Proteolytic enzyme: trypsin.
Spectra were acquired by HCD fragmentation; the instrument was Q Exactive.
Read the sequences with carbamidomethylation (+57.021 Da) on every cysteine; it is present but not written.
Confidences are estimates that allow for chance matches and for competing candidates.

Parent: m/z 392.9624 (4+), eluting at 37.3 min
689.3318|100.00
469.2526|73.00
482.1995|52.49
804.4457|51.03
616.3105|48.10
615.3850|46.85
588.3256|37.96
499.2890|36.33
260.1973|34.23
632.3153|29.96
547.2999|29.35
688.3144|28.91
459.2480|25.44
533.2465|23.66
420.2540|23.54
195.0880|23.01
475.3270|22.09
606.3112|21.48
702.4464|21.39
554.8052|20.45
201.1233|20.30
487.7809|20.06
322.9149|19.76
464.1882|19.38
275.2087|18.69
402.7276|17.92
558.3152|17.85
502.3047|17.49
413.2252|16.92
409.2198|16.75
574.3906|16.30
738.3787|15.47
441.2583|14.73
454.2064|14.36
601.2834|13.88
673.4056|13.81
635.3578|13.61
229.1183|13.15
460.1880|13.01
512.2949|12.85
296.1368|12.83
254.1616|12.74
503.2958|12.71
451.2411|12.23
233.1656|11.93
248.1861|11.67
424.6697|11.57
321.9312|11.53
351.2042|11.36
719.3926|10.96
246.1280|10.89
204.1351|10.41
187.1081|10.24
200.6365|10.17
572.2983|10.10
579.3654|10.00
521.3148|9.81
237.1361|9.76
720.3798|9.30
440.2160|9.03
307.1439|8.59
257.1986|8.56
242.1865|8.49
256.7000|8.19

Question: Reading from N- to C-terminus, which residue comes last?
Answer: K, that is, lysine.

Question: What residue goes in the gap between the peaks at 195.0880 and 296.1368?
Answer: Spacing 101.0488 -> threonine (T), residue mass 101.0477.

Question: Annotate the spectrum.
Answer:
m/z 195.09: b2+
m/z 257.20: y2-H2O+
m/z 275.21: y2+
m/z 296.14: b3+
m/z 402.73: y7++
m/z 454.21: a5+
m/z 464.19: b5-H2O+
m/z 475.33: y4+
m/z 482.20: b5+
m/z 487.78: y9++
m/z 574.39: y5+
m/z 804.45: y7+

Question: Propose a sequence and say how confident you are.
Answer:
1. GHTGEIGLDDVSLKK | confident

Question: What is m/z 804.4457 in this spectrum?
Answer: The signal at m/z 804.4457 is annotated y7+: the last 7 residues (DDVSLKK), charge 1+.

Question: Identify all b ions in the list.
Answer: b2, b3 and b5.

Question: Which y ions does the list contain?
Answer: y2, y4, y5, y7 and y9.